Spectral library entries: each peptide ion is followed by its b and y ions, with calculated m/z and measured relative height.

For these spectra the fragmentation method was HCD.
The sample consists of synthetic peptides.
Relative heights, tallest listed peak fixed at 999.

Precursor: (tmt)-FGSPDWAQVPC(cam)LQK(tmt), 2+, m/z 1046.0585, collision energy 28
376.2757	272	y1
377.2386	91	b1
434.2601	45	b2
504.3343	91	y2
521.2921	272	b3
733.3718	454	b5
874.5018	999	y5
919.4511	91	b6
973.5702	91	y6
990.4882	136	b7
1101.6288	91	y7
1118.5469	182	b8
1172.6659	91	y8
1217.6152	500	b9
1358.7452	227	y9
1570.8250	91	y11

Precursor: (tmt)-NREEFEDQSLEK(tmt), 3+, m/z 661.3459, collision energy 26
309.7048	10	y3++
315.1821	30	b3++
376.2757	110	y1
379.7034	70	b4++
453.2375	20	b5++
505.3183	190	y2
517.7589	100	b6++
575.2723	999	b7++
618.4024	110	y3
639.3016	180	b8++
682.8176	160	b9++
705.4344	160	y4
739.3597	110	b10++
803.8810	110	b11++
833.4930	300	y5
905.4678	30	b5
948.5200	50	y6
1034.5105	20	b6
1077.5625	10	y7
1149.5374	20	b7
1224.6310	20	y8

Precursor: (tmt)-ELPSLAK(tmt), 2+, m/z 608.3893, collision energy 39
359.2128	999	b1
372.7445	30	y5++
376.2757	280	y1
429.2865	10	y6++
447.3128	220	y2
472.2969	509	b2
560.3969	100	y3
569.3496	40	b3
647.4290	100	y4
656.3817	80	b4
744.4817	619	y5
769.4657	70	b5
840.5028	50	b6
857.5658	120	y6

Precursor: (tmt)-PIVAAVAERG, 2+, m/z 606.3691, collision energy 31
232.1404	679	y2
327.2230	50	b1
361.1830	70	y3
432.2201	110	y4
440.3070	659	b2
531.2885	90	y5
539.3754	679	b3
568.8531	999	b9++
602.3256	290	y6
610.4125	490	b4
673.3628	699	y7
681.4497	859	b5
772.4312	619	y8
780.5181	669	b6
851.5552	370	b7
885.5153	220	y9
980.5978	300	b8